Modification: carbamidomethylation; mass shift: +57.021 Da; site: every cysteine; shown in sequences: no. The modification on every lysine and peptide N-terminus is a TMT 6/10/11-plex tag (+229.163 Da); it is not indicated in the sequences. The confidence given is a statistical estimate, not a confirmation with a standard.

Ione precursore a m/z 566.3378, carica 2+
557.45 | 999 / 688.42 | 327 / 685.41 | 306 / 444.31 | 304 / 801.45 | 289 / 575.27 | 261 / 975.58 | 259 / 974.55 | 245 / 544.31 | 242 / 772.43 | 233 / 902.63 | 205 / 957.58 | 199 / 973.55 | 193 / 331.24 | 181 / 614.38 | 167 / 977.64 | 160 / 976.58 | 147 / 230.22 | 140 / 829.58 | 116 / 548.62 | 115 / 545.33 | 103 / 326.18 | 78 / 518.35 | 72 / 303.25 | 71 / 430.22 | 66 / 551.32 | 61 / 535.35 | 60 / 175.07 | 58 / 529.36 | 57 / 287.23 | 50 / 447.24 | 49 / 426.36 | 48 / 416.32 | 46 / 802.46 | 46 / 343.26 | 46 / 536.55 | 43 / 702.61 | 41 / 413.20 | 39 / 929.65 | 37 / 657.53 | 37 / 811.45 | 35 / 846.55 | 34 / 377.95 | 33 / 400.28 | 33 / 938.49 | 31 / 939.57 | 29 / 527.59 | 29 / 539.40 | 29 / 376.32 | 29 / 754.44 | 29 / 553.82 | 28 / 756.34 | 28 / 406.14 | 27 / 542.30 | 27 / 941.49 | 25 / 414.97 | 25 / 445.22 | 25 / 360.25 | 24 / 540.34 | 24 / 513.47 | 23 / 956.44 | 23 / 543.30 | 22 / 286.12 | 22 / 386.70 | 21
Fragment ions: 175.07: y1 +R; 360.25: y3 +GQ; 447.24: y4 +S; 518.35: y5 +A; 575.27: y6 +G; 688.42: y7 +I; 801.45: y8 +L; 331.24: b1 +T; 444.31: b2 +L; 614.38: b4 +IG; 685.41: b5 +A; 772.43: b6 +S; 829.58: b7 +G; 957.58: b8 +Q; 430.22: y4-NH3; 426.36: b2-H2O; 539.40: b3-H2O; 754.44: b6-H2O; 811.45: b7-H2O; 416.32: a2; 529.36: a3; 445.22: b2 isotope; 802.46: y8 isotope
Match: TLIGASGQR
Probability correct: 0.99
Modifications: only the fixed ones | Monoisotopic mass: 1130.6611 Da | Mass error: -0.0 ppm | Explained intensity: 43% | Bonds covered: 8 of 8 | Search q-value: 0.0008 | Protein: Complement C3 (C3, P01024) | Position in protein: 536-544 | Precursor neutral mass: 1130.661 Da | Order taken from the database: none

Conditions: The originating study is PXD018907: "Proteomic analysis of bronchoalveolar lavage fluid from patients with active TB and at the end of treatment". Origin (species): Homo sapiens. Peptides were generated by digestion with trypsin. Instrument: Orbitrap Fusion Lumos (fragmentation by CID). Low-resolution MS/MS; allow 0.5 m/z on fragment masses.